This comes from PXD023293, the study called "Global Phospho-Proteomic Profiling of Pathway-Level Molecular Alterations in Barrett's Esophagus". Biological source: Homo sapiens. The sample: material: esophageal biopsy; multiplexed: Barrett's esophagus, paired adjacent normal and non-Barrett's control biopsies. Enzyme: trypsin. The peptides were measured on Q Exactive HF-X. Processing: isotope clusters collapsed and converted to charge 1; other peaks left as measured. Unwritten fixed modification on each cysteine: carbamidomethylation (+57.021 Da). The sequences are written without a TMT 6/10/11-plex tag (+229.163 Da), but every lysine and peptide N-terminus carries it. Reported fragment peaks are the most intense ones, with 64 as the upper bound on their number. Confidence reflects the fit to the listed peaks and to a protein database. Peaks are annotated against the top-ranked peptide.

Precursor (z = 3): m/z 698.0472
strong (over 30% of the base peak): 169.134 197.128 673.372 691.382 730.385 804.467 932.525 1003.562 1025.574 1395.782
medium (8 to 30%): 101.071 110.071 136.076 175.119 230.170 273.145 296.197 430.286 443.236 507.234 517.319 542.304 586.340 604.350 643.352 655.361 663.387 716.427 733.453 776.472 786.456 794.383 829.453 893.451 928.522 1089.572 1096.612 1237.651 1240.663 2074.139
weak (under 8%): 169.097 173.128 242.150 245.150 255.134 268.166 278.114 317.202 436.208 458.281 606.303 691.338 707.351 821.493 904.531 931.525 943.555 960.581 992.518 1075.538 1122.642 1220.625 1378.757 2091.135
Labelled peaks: 175.119 -> y1 +R | 507.234 -> y4 +GM(+15.99)Q | 606.303 -> y5 +V | 707.351 -> y6 +T | 794.383 -> y7 +S | 893.451 -> y8 +V | 992.518 -> y9 +V | 1089.572 -> y10 +P | 317.202 -> b1 +S | 430.286 -> b2 +L | 517.319 -> b3 +S | 604.350 -> b4 +S | 691.382 -> b5 +S | 804.467 -> b6 +L | 932.525 -> b7 +Q | 1003.562 -> b8 +A | 443.236 -> y4-CH4SO | 542.304 -> y5-CH4SO | 643.352 -> y6-CH4SO | 730.385 -> y7-CH4SO | 829.453 -> y8-CH4SO | 928.522 -> y9-CH4SO | 1025.574 -> y10-CH4SO | 1096.612 -> y11-CH4SO | 586.340 -> b4-H2O | 673.372 -> b5-H2O | 786.456 -> b6-H2O | 663.387 -> a5 | 776.472 -> a6 | 904.531 -> a7 | 268.166 -> APV internal | 296.197 -> PVV internal | 101.071 -> imm. Q | 230.170 -> whole tag
Top hit: SLSSSLQAPVVSTVGM(+15.99)QR
Reliability: high, 99%
Alternative assignments: none
Mods: oxidation on M16; Molecular formula: C85[13C]4H155N24[15N]O30S; Precursor error: +0.0 ppm; Explained intensity: 61%; Bonds covered: 15 of 17; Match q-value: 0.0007; Protein: Keratin, type I cytoskeletal 20 (KRT20, P35900); Location: 11-28; Taxon: Homo sapiens; Measured neutral mass: 2091.120 Da; Residues the ladder does not order: G15-Q17